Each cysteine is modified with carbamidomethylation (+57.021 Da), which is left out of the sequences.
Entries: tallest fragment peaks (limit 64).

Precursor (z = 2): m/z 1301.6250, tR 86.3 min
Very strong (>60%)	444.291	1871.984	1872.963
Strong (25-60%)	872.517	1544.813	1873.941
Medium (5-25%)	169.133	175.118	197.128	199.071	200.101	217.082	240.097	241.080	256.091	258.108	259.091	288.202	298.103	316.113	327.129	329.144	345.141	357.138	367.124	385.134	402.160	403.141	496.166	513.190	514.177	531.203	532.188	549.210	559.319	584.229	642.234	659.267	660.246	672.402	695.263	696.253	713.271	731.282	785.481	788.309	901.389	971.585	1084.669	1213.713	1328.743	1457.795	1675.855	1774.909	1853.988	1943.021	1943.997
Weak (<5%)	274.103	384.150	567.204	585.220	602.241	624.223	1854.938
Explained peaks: 169.133 -> PV-CO internal; 175.118 -> y1; 197.128 -> PV internal; 199.071 -> SE-H2O internal; 200.101 -> QA internal; 217.082 -> SE internal; 240.097 -> EQ-H2O internal; 241.080 -> b2-H2O; 256.091 -> EGS-H2O internal; 258.108 -> EQ internal; 259.091 -> b2; 274.103 -> EGS internal; 288.202 -> y2; 298.103 -> b3-H2O; 316.113 -> b3; 327.129 -> SEQ-H2O internal; 329.144 -> EQA internal; 345.141 -> SEQ internal; 385.134 -> b4-H2O; 402.160 -> GSEQ internal; 403.141 -> b4; 444.291 -> y4; 514.177 -> b5-H2O; 532.188 -> b5; 559.319 -> y5; 642.234 -> b6-H2O; 659.267 -> PVMSED internal; 660.246 -> b6; 672.402 -> y6; 713.271 -> b7-H2O; 731.282 -> b7; 785.481 -> y7; 872.517 -> y8; 971.585 -> y9; 1084.669 -> y10; 1213.713 -> y11; 1328.743 -> y12; 1544.813 -> y14; 1675.855 -> y15; 1774.909 -> y16; 1854.938 -> y17-NH3; 1871.984 -> y17; 1943.021 -> y18
Best hit: EEGSEQAPVMSEDELVSIIDGVLR (0.99)
Formula: C109H180N28O43S | Monoisotopic mass: 2601.2480 Da | Mass error: -4.8 ppm | Intensity explained: 73% | Protein match: Multiple coagulation factor deficiency protein 2 homolog (Mcfd2, Q8K5B2) | Organism: Mus musculus | Precursor neutral mass: 2601.235 Da | Order not shown by the fragments: S11-E12, G21-V22

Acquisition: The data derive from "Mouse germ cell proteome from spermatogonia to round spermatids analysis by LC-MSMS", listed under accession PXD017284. Sampled organism(s): Mus musculus. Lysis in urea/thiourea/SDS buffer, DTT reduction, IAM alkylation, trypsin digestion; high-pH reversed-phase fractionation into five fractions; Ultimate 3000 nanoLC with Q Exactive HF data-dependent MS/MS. Recorded for this sample: material: male germ cells; fraction: fraction 1. Proteins were digested with trypsin. Fragmentation: HCD; instrument: Q Exactive HF.